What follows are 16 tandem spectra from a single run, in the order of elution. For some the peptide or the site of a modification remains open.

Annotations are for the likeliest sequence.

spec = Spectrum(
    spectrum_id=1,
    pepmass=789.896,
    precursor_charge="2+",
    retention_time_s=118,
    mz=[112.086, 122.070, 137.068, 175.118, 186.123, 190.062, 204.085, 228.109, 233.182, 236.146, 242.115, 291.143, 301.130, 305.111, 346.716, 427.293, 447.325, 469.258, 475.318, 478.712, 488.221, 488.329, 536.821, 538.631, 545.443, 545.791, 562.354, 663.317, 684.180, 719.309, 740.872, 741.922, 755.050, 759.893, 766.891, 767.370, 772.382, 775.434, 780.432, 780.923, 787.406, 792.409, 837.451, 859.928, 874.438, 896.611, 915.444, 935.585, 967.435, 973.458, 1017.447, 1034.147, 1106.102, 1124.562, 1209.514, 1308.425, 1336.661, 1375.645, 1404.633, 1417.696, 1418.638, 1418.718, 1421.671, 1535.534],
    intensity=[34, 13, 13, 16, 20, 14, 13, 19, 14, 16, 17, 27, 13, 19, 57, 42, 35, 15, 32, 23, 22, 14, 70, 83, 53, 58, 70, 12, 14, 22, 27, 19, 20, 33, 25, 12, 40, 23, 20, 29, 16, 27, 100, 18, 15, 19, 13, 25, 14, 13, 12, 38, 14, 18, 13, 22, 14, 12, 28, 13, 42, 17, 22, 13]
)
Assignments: y1 = 175.118 | y6 = 719.309 | y9 = 1017.447 | b2 = 475.318 | b3 = 562.354 | a2 = 447.325 | immonium R-NH3 = 112.086
Peptide candidates:
#1 (tmtpro)-GLSPSNPEGC(cam)TR - 35%

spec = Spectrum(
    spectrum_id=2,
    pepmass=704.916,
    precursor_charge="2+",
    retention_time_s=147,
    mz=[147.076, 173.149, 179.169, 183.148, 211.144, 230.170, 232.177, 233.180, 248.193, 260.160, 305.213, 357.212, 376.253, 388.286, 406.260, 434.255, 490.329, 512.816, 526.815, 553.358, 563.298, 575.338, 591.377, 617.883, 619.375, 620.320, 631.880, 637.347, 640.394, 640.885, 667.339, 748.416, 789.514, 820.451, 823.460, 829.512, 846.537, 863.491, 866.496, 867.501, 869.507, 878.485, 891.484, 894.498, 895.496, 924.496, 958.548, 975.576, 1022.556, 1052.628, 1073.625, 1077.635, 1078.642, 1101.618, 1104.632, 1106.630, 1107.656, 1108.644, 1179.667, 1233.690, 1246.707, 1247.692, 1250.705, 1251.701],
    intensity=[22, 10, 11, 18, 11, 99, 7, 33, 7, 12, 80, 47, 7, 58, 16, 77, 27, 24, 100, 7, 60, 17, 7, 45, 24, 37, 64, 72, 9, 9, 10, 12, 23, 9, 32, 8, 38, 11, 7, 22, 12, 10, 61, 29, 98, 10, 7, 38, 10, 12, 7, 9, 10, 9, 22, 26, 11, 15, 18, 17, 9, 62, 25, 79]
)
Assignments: y1 = 147.076 | y2 = 260.160 | y3 = 357.212 | y4 = 789.514 | y5 = 846.537 | y6 = 975.576 | b1 = 434.255 | b2 = 563.298 | b3 = 620.320 | b4 = 1052.628 | b4^2 = 526.815 | b5^2 = 575.338 | b6^2 = 631.880 | y5-NH3 = 829.512 | y6-NH3 = 958.548 | a1 = 406.260 | int. EGK(tmtpro) = 619.375 | intact tag = 305.213
Peptide candidates:
#1 (tmtpro)-EEGK(tmtpro)PLQ - 99%
Calculated mass: 1407.8219 Da
Explained intensity: 38%
Order not shown by the fragments: none

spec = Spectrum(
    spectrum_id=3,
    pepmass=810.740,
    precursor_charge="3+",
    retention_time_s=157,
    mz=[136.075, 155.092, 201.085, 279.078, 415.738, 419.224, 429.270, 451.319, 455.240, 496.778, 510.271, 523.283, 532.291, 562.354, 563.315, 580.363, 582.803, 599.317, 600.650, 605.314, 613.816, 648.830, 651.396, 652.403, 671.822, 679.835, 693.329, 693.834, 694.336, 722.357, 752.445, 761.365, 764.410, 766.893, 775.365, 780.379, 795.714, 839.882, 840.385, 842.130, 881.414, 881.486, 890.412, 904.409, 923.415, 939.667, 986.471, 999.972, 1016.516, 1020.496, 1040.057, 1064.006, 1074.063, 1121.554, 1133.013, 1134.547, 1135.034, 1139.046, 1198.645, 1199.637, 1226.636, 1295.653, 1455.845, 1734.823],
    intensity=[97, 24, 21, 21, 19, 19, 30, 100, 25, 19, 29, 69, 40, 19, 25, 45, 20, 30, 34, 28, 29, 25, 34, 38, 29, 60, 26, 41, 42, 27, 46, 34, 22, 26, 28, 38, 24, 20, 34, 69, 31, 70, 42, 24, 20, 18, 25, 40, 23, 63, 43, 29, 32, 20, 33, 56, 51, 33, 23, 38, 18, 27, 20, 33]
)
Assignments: y1 = 451.319 | y2 = 580.363 | y3 = 651.396 | y4 = 752.445 | y5 = 881.486 | b2 = 562.354 | b7^2 = 532.291 | b8 = 1226.636 | b8^2 = 613.816 | b9^2 = 693.834 | b10^2 = 775.365 | b11^2 = 839.882 | b12^2 = 890.412 | b7-H2O^2 = 523.283 | b8-NH3^2 = 605.314 | b12-H2O^2 = 881.414 | immonium Y = 136.075 | b9^2 iso1 = 694.336 | b11^2 iso1 = 840.385
Peptide candidates:
#1 (tmtpro)-RTPDTSTYC(cam)YETAEK(tmtpro) - 99%
Calculated mass: 2429.2030 Da
Explained intensity: 38%
Order not shown by the fragments: R1-T2, P3-T7

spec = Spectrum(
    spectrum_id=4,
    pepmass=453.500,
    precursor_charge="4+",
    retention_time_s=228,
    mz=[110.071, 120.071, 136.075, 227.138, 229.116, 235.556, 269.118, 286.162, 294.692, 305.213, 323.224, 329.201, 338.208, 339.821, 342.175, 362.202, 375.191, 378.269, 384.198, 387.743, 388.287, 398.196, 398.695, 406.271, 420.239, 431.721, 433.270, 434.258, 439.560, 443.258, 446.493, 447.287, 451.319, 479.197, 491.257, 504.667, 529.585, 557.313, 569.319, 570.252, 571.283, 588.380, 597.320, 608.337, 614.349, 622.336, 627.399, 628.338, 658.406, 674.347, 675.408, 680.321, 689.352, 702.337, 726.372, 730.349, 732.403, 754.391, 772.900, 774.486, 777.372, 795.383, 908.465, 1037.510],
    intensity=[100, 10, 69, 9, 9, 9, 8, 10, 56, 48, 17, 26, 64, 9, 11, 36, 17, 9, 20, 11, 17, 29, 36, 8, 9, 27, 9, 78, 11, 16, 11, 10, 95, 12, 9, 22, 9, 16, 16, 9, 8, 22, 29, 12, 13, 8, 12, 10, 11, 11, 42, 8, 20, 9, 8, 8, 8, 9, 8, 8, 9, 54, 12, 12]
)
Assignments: y1 = 451.319 | y2 = 588.380 | y2^2 = 294.692 | y3 = 675.408 | y3^2 = 338.208 | y4 = 774.486 | y4^2 = 387.743 | y7^2 = 557.313 | b1 = 434.258 | b2 = 597.320 | b4 = 795.383 | b5 = 908.465 | b6 = 1037.510 | y3-H2O^2 = 329.201 | y5-H2O^2 = 443.258 | b4-H2O = 777.372 | a2 = 569.319 | int. EV = 229.116 | immonium H = 110.071 | immonium Y = 136.075 | intact tag = 305.213
Peptide candidates:
#1 (tmtpro)-EYTD(-h2o)LEVSHK(tmtpro) - 70%
#2 (tmtpro)-EYT(-h2o)DLEVSHK(tmtpro) - 20%

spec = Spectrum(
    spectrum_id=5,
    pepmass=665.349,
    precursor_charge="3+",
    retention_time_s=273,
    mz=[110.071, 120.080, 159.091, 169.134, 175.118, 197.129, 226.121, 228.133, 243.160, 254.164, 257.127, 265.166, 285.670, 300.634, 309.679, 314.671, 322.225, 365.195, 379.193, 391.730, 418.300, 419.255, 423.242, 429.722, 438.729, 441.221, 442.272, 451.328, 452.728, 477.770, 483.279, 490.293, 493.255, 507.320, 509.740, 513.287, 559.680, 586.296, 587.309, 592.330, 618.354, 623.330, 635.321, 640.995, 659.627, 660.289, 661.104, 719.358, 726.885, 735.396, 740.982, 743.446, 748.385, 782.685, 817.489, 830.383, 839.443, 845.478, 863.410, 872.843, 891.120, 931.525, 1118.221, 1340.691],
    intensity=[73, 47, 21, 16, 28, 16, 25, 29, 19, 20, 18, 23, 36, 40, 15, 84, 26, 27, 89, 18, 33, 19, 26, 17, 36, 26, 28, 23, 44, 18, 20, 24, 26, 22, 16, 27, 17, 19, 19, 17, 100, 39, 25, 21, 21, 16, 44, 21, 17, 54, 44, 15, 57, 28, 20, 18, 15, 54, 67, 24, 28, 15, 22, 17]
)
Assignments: y1 = 175.118 | y3 = 441.221 | y6 = 748.385 | y7 = 863.410 | b1 = 442.272 | b3^2 = 314.671 | b4^2 = 379.193 | b5^2 = 452.728 | b8^2 = 623.330 | b9-H2O = 1340.691 | immonium H = 110.071 | immonium F = 120.080
Peptide candidates:
#1 (tmtpro)-HADEFLLDLGHHER as its M+1 isotope - 90%
Calculated mass: 1992.0138 Da
Explained intensity: 31%
Order not shown by the fragments: A2-D3, L9-H11, H12-E13

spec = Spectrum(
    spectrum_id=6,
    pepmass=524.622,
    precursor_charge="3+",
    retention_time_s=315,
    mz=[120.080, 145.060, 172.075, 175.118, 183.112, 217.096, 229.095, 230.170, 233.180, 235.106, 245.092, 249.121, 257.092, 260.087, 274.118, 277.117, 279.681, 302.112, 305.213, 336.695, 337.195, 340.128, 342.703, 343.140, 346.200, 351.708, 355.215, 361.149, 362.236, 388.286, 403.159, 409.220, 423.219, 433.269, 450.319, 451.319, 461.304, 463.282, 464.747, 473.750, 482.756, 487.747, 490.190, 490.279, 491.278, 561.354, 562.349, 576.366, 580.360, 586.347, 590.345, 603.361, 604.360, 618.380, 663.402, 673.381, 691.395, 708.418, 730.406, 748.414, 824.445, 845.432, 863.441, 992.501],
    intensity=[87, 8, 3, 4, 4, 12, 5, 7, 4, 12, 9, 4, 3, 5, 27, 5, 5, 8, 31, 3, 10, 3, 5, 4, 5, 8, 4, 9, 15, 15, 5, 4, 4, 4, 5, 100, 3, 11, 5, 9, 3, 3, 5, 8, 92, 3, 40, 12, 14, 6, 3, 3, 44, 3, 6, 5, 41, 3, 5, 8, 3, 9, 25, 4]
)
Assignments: y1 = 451.319 | y2 = 580.360 | y4 = 824.445 | b1 = 362.236 | b2 = 491.278 | b3 = 604.360 | b4 = 691.395 | b5 = 748.414 | b6 = 845.432 | b7 = 992.501 | y2-H2O = 562.349 | y3-H2O^2 = 355.215 | b3-H2O = 586.347 | b4-H2O = 673.381 | b5-H2O = 730.406 | a2 = 463.282 | a3 = 576.366 | a4 = 663.402 | int. SG = 145.060 | int. D(-h2o)F-CO = 217.096 | int. D(-h2o)F = 245.092 | int. FE-CO = 249.121 | int. FE = 277.117 | int. GD(-h2o)F = 302.112 | immonium F = 120.080 | intact tag = 305.213
Peptide candidates:
#1 (tmtpro)-GELSGD(-h2o)FEK(tmtpro) - 65%
#2 (tmtpro)-GELSGDFE(-h2o)K(tmtpro) - 15%

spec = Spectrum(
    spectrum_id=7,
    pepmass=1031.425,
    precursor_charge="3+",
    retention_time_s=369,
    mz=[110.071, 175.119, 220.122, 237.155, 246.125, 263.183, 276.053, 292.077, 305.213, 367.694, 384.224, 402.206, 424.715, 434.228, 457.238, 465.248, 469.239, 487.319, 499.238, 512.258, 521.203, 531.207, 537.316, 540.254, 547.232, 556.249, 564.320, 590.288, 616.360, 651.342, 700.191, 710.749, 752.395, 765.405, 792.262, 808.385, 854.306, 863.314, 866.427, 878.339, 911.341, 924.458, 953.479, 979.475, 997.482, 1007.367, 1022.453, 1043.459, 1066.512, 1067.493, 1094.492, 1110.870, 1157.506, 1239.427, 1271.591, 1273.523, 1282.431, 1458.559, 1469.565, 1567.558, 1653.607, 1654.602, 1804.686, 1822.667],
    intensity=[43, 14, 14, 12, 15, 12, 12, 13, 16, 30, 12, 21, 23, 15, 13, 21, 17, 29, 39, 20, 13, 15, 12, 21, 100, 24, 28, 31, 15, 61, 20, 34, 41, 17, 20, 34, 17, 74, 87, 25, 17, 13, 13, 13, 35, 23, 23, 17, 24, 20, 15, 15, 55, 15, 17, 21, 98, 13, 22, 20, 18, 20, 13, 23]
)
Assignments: y1 = 175.119 | y4 = 547.232 | y7 = 878.339 | y8 = 1007.367 | y10 = 1282.431 | y13 = 1653.607 | y15^2 = 911.341 | b1 = 465.248 | b2 = 564.320 | b3 = 651.342 | b4 = 752.395 | b5 = 866.427 | b6 = 997.482 | b7 = 1157.506 | y14-NH3^2 = 854.306 | y15-NH3 = 1804.686 | b6-H2O = 979.475 | int. MC(cam) = 292.077 | int. PASFH = 540.254 | immonium H = 110.071 | intact tag = 305.213 | y13 iso1 = 1654.602
Peptide candidates:
#1 (tmtpro)-C(cam)VSTNMC(cam)IPASFHC(cam)DEESDC(cam)PDR as its M+1 isotope - 99%
Calculated mass: 3090.2571 Da
Explained intensity: 47%
Order not shown by the fragments: P9-A10, S11-H13, C14-D15, E17-D19, C20-D22

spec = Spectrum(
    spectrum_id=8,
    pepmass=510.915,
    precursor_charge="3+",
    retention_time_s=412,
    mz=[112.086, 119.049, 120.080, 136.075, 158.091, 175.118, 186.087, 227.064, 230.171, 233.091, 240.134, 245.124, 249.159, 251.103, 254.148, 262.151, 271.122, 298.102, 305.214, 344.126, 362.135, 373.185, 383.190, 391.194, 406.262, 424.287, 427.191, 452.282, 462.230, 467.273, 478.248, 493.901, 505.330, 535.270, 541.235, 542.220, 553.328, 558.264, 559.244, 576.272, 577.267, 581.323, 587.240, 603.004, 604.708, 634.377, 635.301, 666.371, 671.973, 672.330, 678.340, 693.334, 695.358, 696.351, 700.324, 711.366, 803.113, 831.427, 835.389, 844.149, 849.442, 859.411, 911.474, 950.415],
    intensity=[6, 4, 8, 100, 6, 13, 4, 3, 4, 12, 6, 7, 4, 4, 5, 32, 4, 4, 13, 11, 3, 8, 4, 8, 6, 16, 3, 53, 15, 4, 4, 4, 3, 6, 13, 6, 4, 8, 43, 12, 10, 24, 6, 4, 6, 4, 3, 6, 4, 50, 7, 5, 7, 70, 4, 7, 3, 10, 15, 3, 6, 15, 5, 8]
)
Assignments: y1 = 175.118 | y2 = 262.151 | y3 = 391.194 | y4 = 462.230 | y5 = 559.244 | y6 = 672.330 | y7 = 835.389 | y8 = 950.415 | b1 = 452.282 | b2 = 581.323 | b3 = 696.351 | b4 = 859.411 | y1-NH3 = 158.091 | y2-NH3 = 245.124 | y3-H2O = 373.185 | y5-H2O = 541.235 | y5-NH3 = 542.220 | y5-H2O^2 = 271.122 | b3-H2O = 678.340 | a1 = 424.287 | a2 = 553.328 | int. N(-nh3)AE = 298.102 | immonium R-NH3 = 112.086 | immonium F = 120.080 | immonium Y = 136.075 | intact tag = 305.214
Peptide candidates:
#1 (tmtpro)-FEDYLN(-nh3)AESR - 75%

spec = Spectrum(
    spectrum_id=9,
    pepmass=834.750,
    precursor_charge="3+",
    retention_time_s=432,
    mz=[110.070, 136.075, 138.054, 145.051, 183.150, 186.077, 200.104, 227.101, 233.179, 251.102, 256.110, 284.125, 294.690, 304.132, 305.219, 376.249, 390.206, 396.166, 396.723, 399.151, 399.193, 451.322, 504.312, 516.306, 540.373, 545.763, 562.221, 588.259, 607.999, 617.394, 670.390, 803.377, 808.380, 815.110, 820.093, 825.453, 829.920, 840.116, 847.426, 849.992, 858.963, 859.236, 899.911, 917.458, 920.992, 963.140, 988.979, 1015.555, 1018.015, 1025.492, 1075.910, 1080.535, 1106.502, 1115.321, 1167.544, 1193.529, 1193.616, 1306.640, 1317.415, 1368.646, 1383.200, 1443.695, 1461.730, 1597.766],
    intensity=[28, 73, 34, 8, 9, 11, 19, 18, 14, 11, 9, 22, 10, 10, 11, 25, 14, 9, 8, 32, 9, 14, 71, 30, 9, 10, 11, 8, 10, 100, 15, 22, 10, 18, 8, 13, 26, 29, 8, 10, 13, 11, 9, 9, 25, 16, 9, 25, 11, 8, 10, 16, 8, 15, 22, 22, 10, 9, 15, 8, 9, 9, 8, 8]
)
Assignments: y4 = 390.206 | y7 = 803.377 | b1 = 376.249 | b2 = 504.312 | b3 = 617.394 | b7 = 1015.555 | int. PEG = 284.125 | int. PEGD = 399.151 | immonium H = 110.070 | immonium Y = 136.075
Peptide candidates:
#1 (tmtpro)-AQIPEGDYLSYREFHSAGR as its M+2 isotope - 40%

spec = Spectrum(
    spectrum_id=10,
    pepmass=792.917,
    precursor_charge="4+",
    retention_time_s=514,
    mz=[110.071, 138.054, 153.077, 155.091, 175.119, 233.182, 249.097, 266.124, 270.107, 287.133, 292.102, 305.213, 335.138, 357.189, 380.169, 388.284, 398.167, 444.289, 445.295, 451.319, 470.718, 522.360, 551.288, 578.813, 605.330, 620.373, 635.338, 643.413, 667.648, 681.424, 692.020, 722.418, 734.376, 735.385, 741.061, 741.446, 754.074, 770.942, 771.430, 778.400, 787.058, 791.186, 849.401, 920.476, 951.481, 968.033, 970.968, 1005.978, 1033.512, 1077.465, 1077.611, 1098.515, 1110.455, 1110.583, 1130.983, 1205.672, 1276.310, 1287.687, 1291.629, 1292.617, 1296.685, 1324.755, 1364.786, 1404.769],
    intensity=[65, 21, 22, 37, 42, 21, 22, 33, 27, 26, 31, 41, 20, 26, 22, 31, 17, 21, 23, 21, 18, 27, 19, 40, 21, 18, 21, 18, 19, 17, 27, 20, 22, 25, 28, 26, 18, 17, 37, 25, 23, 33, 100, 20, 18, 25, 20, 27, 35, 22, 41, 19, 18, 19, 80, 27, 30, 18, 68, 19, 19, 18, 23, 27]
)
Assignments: y1 = 175.119 | y8 = 951.481 | y11 = 1291.629 | y17^2 = 1110.583 | b2 = 605.330 | b3 = 734.376 | b4 = 849.401 | y3-NH3 = 357.189 | intact tag = 305.213 | b3 iso1 = 735.385
Peptide candidates:
#1 (tmtpro)-NWEDVPGDQVK(tmtpro)PDQYTEALAQR as its M+1 isotope - 60%

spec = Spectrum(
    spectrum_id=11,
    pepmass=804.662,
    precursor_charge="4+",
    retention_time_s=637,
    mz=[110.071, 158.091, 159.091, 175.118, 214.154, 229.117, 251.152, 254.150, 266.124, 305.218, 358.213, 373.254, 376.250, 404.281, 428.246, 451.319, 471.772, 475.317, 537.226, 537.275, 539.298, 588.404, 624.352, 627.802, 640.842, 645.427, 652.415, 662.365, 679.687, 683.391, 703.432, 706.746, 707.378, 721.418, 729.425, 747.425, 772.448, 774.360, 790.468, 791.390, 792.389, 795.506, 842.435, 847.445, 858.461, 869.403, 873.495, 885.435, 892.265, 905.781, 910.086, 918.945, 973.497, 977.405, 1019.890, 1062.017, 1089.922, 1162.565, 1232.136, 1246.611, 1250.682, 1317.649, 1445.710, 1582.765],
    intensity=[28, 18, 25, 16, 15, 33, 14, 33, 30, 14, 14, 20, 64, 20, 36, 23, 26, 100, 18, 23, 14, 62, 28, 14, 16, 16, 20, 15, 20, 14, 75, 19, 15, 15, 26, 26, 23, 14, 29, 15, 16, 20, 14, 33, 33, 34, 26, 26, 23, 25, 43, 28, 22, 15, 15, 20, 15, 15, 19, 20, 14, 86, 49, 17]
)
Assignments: y1 = 175.118 | y3 = 373.254 | y6 = 729.425 | y7 = 858.461 | y8 = 973.497 | y10 = 1246.611 | y11 = 1317.649 | y12 = 1445.710 | y13 = 1582.765 | y21^2 = 1162.565 | b1 = 376.250 | b2 = 475.317 | b3 = 588.404 | b4 = 703.432 | b5 = 790.468 | y1-NH3 = 158.091 | y16-NH3^2 = 918.945 | b5-H2O = 772.448 | b6-H2O = 873.495 | int. LD = 229.117 | int. LH = 251.152 | int. HQ = 266.124 | immonium H = 110.071
Peptide candidates:
#1 (tmtpro)-AVLDSTNADGISALHQAC(cam)IDENLEVVR as its M+1 isotope - 99%
Calculated mass: 3213.6260 Da
Explained intensity: 50%
Order not shown by the fragments: N7-L14, C18-I19, N22-E24

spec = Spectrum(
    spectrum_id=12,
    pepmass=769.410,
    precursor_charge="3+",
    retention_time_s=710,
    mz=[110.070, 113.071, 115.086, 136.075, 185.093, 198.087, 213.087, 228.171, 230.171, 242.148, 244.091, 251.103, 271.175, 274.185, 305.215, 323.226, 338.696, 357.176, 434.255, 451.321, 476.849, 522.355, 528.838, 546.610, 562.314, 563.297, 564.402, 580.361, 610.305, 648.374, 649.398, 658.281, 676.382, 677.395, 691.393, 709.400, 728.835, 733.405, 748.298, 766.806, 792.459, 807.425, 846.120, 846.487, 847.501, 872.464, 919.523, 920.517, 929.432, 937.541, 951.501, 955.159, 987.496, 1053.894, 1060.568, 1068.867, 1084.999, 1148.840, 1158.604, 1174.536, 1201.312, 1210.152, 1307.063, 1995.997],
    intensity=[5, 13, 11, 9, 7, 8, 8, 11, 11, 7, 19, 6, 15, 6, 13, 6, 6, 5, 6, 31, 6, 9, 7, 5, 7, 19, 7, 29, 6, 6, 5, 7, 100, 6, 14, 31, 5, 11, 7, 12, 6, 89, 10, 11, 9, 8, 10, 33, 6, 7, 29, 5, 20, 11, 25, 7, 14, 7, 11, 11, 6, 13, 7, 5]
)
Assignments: y1 = 451.321 | y2 = 580.361 | y3 = 709.400 | y4 = 872.464 | y5 = 987.496 | b1 = 434.255 | b2 = 563.297 | b3 = 676.382 | b4 = 807.425 | b5 = 920.517 | y3-H2O = 691.393 | immonium Y = 136.075 | intact tag = 305.215
Peptide candidates:
#1 (tmtpro)-EELMLRLQ(deam)DYEEK(tmtpro) as its M+1 isotope - 85%
Calculated mass: 2304.2168 Da
Explained intensity: 46%
Order not shown by the fragments: R6-Q8

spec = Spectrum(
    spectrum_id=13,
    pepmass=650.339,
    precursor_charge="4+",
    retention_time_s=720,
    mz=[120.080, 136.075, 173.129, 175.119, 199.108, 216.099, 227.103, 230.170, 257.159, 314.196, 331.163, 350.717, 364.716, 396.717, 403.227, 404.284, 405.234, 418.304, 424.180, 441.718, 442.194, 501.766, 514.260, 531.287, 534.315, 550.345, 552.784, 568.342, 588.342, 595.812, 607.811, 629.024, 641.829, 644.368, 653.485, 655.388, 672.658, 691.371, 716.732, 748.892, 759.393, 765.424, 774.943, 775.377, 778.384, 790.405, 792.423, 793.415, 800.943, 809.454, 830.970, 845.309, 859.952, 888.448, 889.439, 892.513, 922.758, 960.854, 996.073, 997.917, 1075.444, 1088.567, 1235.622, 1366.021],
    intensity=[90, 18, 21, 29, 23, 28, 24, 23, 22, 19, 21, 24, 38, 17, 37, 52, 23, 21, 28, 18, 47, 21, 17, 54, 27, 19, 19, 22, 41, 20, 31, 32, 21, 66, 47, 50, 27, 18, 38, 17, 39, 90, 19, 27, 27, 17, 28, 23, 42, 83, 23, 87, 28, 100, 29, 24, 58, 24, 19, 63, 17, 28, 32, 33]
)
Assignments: y1 = 175.119 | y3 = 403.227 | y4 = 531.287 | y5 = 644.368 | y6 = 759.393 | y7 = 888.448 | y9 = 1088.567 | y10 = 1235.622 | b1 = 404.284 | y2-NH3 = 257.159 | y4-NH3 = 514.260 | b7-NH3^2 = 552.784 | b11-H2O^2 = 790.405 | immonium F = 120.080
Peptide candidates:
#1 (tmtpro)-VM(ox)RTPESQ(deam)LFSIEDIQEVR - 85%
Calculated mass: 2597.3332 Da
Explained intensity: 28%
Order not shown by the fragments: M2-L9, S11-I12, E17-V18

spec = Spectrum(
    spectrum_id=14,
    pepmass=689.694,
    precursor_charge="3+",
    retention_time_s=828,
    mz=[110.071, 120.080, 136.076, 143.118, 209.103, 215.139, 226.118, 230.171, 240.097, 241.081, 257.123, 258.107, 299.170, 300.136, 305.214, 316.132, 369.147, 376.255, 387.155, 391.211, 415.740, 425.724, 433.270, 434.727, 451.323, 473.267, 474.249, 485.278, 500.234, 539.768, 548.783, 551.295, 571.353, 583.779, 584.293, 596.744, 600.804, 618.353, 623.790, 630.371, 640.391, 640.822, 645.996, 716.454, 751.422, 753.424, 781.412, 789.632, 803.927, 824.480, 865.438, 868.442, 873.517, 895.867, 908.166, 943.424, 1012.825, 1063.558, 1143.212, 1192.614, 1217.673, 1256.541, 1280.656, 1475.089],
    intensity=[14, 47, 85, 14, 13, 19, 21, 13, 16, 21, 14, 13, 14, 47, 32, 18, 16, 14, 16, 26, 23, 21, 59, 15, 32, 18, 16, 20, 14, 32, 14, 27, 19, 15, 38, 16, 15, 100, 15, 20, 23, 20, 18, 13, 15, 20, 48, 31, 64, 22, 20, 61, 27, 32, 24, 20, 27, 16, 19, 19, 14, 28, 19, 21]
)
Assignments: b1 = 433.270 | b3 = 618.353 | b4 = 781.412 | b5 = 868.442 | b9 = 1280.656 | b2-NH3 = 473.267 | int. QVA = 299.170 | int. PMA = 300.136 | int. SPM = 316.132 | int. IEEQ = 500.234 | immonium Y = 136.076 | intact tag = 305.214
Peptide candidates:
#1 (tmtpro)-QGQYSPMAIEEQVAVI - 75%

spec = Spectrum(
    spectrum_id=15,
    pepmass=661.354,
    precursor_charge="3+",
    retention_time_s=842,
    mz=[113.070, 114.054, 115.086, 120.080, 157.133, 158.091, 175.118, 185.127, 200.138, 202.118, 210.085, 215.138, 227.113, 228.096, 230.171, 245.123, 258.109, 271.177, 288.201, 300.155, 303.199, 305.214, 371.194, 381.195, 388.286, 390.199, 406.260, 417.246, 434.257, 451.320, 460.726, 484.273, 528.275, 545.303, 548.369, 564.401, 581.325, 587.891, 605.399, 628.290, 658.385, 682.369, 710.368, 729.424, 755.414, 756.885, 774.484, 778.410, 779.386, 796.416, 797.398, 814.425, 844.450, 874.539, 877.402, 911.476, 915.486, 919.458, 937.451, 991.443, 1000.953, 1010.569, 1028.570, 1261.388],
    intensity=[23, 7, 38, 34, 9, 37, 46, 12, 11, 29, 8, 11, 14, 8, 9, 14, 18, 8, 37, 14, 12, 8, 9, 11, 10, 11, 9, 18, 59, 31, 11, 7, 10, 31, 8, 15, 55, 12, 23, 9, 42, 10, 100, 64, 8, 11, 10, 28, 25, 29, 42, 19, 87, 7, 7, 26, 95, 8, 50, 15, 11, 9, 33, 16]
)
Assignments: y1 = 175.118 | y2 = 288.201 | y3 = 417.246 | y4 = 545.303 | y5 = 658.385 | y6 = 729.424 | y7 = 844.450 | y8 = 915.486 | y9 = 1028.570 | b1 = 434.257 | b2 = 581.325 | b3 = 710.368 | b4 = 797.398 | y1-NH3 = 158.091 | y2-NH3 = 271.177 | y4-NH3 = 528.275 | y9-H2O = 1010.569 | b4-H2O = 779.386 | a1 = 406.260 | a3 = 682.369 | int. LA-CO = 157.133 | int. LA = 185.127 | int. QE = 258.109 | int. LAD = 300.155 | int. LQE = 371.194 | int. LQEL = 484.273 | immonium F = 120.080 | intact tag = 305.214
Peptide candidates:
#1 (tmtpro)-EFESRLADALQELR as its M+1 isotope - 90%
Calculated mass: 1980.0601 Da
Explained intensity: 62%
Order not shown by the fragments: none

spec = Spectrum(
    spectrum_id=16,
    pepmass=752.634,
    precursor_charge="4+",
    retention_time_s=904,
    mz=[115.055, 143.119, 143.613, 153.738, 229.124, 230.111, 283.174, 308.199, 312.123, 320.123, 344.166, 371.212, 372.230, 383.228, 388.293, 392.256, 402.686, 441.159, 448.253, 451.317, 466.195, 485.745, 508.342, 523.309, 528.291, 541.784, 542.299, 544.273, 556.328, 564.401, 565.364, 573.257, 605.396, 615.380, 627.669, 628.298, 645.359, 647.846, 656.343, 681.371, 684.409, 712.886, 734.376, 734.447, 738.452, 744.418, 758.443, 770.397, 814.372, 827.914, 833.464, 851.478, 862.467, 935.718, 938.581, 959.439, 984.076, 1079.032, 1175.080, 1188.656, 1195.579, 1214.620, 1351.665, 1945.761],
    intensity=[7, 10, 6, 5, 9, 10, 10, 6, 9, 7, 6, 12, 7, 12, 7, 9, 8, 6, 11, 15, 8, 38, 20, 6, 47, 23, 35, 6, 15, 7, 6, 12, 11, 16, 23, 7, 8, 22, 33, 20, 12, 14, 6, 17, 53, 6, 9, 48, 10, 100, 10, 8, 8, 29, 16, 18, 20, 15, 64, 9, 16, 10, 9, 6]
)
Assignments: y1 = 451.317 | y3 = 681.371 | y5 = 851.478 | y10^2 = 734.376 | b4^2 = 371.212 | b7^2 = 485.745 | b10^2 = 656.343 | b11^2 = 712.886 | b12^2 = 770.397 | b13^2 = 827.914 | y5-H2O = 833.464
Peptide candidates:
#1 (tmtpro)-LEHGDGGILDLDDILC(cam)DVADDK(tmtpro) as its M+1 isotope - 99%
Calculated mass: 3005.5149 Da
Explained intensity: 29%
Order not shown by the fragments: L1-G4, D5-G7, I8-D10, I14-D17, V18-A19

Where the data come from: The sample analysed here came from Homo sapiens. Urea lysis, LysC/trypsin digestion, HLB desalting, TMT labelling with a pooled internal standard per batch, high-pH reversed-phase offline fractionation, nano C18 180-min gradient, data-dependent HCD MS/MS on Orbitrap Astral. Sample details: run type: fraction series; material: spinal cord tissue; extract: high-pH reversed-phase peptide fraction; fraction: 60. Enzyme: trypsin. The spectra come from Orbitrap Astral, and fragmentation was by HCD.